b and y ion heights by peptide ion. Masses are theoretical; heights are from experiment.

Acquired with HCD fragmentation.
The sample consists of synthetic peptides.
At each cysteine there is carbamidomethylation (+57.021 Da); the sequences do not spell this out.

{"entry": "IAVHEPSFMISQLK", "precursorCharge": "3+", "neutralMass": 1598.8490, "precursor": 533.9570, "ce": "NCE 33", "ms2": [[147.11,292,"y1"],[185.13,157,"b2"],[260.20,301,"y2"],[294.69,36,"y5++"],[360.21,44,"y6++"],[367.70,38,"b7++"],[388.26,54,"y3"],[421.26,140,"b4"],[475.29,923,"y4"],[550.30,542,"b5"],[588.37,1000,"y5"],[658.84,84,"y11++"],[708.37,56,"y12++"],[719.41,558,"y6"],[734.38,242,"b7"],[743.89,90,"y13++"],[866.48,145,"y7"],[881.45,381,"b8"],[953.51,87,"y8"],[1012.49,159,"b9"],[1050.57,233,"y9"],[1179.61,64,"y10"]]}

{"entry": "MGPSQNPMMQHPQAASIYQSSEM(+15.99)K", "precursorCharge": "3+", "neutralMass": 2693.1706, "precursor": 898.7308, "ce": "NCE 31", "ms2": [[147.11,125,"y1"],[189.07,125,"b2"],[286.12,216,"b3"],[294.15,628,"y2"],[373.15,114,"b4"],[423.19,94,"y3"],[501.21,157,"b5"],[510.22,183,"y4"],[597.25,646,"y5"],[615.26,166,"b6"],[620.26,43,"b11++"],[725.31,164,"y6"],[728.34,210,"y13++"],[768.33,47,"b14++"],[796.87,99,"y14++"],[803.85,38,"b15++"],[860.90,56,"y15++"],[888.38,321,"y7"],[926.42,169,"y16++"],[991.94,128,"y17++"],[1001.46,90,"y8"],[1040.47,1000,"y18++"],[1049.47,38,"b19++"],[1088.49,181,"y9"],[1097.49,369,"y19++"],[1159.53,184,"y10"],[1205.04,120,"y21++"],[1230.57,163,"y11"],[1239.51,115,"b11"],[1282.07,55,"y23++"],[1358.63,43,"y12"],[1455.68,537,"y13"],[1592.74,91,"y14"]]}

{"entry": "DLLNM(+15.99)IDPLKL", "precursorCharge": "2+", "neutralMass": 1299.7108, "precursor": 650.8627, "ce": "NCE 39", "ms2": [[132.10,44,"y1"],[229.12,993,"b2"],[260.20,1000,"y2"],[342.20,107,"b3"],[373.28,98,"y3"],[456.25,71,"b4"],[470.33,974,"y4"],[480.27,8,"y8++"],[585.36,163,"y5"],[603.28,126,"b5"],[698.44,75,"y6"],[716.36,11,"b6"],[831.39,6,"b7"],[845.48,60,"y7"],[928.44,7,"b8"],[959.52,121,"y8"],[1072.61,45,"y9"]]}

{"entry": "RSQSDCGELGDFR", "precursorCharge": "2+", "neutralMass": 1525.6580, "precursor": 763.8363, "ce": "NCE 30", "ms2": [[175.12,51,"y1"],[244.14,6,"b2"],[322.19,1000,"y2"],[372.20,4,"b3"],[459.23,7,"b4"],[477.21,7,"y8++"],[494.24,7,"y4"],[574.26,206,"b5"],[607.32,63,"y5"],[791.31,4,"b7"],[793.38,6,"y7"],[920.35,84,"b8"],[953.41,150,"y8"],[1033.44,28,"b9"],[1068.44,4,"y9"],[1090.46,14,"b10"],[1205.49,680,"b11"],[1283.53,5,"y11"],[1352.55,19,"b12"],[1370.56,33,"y12"]]}